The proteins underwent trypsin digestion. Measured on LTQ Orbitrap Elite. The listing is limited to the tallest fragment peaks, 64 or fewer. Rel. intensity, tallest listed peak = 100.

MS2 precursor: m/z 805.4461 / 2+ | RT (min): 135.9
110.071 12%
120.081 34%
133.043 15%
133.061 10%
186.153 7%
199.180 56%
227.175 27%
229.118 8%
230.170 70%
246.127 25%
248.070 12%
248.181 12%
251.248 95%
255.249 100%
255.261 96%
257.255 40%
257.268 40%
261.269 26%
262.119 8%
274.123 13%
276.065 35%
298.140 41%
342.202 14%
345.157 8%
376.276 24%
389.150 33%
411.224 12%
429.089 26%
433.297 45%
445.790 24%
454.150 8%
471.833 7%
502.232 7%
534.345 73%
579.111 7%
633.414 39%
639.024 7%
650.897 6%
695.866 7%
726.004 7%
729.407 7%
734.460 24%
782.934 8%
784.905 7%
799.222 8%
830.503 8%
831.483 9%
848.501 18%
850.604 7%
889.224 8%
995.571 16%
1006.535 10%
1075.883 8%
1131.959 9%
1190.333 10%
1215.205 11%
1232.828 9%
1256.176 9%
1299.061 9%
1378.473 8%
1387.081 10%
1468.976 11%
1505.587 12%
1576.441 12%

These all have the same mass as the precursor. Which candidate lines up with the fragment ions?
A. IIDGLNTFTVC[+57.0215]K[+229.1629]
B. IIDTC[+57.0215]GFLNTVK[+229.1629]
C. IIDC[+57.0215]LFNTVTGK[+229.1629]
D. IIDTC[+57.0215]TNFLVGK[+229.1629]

The answer is C, IIDC[+57.0215]LFNTVTGK[+229.1629]. Matches (b and y ions) = 3 for A, 3 for B, 10 for C and 4 for D.

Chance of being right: 99%
Identified fragments: 376.28 y1 | 433.30 y2 | 534.35 y3 | 633.41 y4 | 734.46 y5 | 848.50 y6 | 995.57 y7 | 227.18 b2 | 342.20 b3 | 502.23 b4 | 831.48 y6-NH3 | 199.18 a2 | 389.15 internal IDC[+57.0215] | 120.08 imm F | 133.04 imm C(cam) | 230.17 whole tag